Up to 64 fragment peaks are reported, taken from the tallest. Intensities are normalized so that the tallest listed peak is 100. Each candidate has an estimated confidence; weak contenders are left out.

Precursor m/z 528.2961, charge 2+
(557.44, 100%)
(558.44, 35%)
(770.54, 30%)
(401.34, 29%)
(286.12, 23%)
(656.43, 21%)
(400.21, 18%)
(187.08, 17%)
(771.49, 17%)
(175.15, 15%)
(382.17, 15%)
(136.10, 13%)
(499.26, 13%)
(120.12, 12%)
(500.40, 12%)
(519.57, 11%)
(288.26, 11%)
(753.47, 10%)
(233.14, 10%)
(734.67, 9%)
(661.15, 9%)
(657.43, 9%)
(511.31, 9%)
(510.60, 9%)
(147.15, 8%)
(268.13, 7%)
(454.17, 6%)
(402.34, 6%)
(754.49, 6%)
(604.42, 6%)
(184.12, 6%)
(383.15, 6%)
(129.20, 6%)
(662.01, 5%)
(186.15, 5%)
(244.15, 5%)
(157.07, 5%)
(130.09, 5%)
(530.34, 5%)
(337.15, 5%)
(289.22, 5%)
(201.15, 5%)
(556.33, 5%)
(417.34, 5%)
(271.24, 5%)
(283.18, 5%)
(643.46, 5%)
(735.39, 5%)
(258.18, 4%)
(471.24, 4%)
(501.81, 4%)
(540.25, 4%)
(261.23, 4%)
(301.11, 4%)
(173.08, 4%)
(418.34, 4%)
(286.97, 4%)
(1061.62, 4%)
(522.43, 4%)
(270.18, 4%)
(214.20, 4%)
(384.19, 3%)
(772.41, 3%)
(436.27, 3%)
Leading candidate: (fo)-AGENVGVLLR
Confidence: highly likely, 85%
Precursor mass error: +0.5 ppm
Backbone bonds with an ion: 8 of 9
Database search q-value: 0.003
Observed mass: 1054.578 Da
Ions assigned: y5 (557.44), y5+i (558.44), y7 (770.54), y3 (401.34), b3 (286.12), y6 (656.43), b4 (400.21), y7+i (771.49), y1 (175.15), b4-H2O (382.17), b5 (499.26), y4 (500.40), precursor-H2O²⁺ (519.57), y2 (288.26), y7-NH3 (753.47), y6+i (657.43), b3-H2O (268.13), y3+i (402.34), y7-NH3+i (754.49), a2 (129.20), b2 (157.07), b6 (556.33), y2-NH3 (271.24), a3 (258.18), a5 (471.24)

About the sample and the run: The protease here was trypsin. How were the spectra acquired? On Orbitrap Fusion, using HCD. Fragment tolerance: 0.5 m/z.